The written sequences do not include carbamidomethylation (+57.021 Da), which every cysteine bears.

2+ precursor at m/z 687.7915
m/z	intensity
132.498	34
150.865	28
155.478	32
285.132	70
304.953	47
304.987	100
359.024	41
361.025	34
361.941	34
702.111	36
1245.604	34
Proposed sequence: FHCQAASDSSHK, probability 60%
Measured neutral mass: 1373.568 Da
Peak identities:
b2: 285.132

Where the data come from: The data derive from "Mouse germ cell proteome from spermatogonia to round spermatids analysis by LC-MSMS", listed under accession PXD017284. The origin of the sample is Mus musculus. Digestion enzyme: trypsin. MS2 spectra: HCD, acquired on Q Exactive HF.